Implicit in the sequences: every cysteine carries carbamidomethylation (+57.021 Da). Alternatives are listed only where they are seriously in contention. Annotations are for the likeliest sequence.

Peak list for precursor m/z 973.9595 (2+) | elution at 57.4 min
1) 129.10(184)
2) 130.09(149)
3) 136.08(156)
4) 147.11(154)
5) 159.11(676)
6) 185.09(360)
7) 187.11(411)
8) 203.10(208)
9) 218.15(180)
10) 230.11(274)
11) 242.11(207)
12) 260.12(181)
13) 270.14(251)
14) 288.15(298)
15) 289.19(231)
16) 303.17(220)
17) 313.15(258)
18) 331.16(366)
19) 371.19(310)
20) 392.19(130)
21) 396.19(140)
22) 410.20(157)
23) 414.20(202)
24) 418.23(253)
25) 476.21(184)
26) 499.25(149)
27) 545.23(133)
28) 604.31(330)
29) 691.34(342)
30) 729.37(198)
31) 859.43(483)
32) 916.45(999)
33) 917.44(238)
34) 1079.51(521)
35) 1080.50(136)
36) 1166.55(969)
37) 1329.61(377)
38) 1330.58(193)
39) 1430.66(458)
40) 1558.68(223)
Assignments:
m/z 147.11: y1
m/z 218.15: y2
m/z 289.19: y3
m/z 418.23: y4
m/z 604.31: y5
m/z 691.34: y6
m/z 859.43: y8
m/z 916.45: y9
m/z 1079.51: y10
m/z 1166.55: y11
m/z 1329.61: y12
m/z 1430.66: y13
m/z 187.11: b2
m/z 288.15: b3
m/z 129.10: y1-18
m/z 130.09: y1-17
m/z 270.14: b3-18
m/z 371.19: b4-18
m/z 499.25: b6-18
m/z 159.11: a2
m/z 185.09: internal TT-18
m/z 203.10: internal TT
m/z 230.11: internal TGA
m/z 242.11: internal TTG-18
m/z 260.12: internal TTG
m/z 313.15: internal GPAS
m/z 331.16: internal TTGA
m/z 136.08: Imm-Y
Call: SVTTGATYSYGPASWEAAK
Certainty: 99%
Mods: none
Elemental formula: C87H127N21O30
Precursor error: -0.7 ppm
Explained intensity: 82%
Bonds covered: 14 of 18
Protein: A-kinase anchor protein 8 (AKAP8, O43823)
Species: Homo sapiens
Order not shown by the fragments: S1-V2, T4-A6, P12-A13

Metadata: The sample comes from Homo sapiens. Sample details: clinical group: histologically normal; time: adult; material: B cells; extract: basic reversed-phase peptide fractionation; method: basic reversed-phase fractionation, LTQ Orbitrap Elite; fraction: 08. For these spectra the fragmentation method was HCD.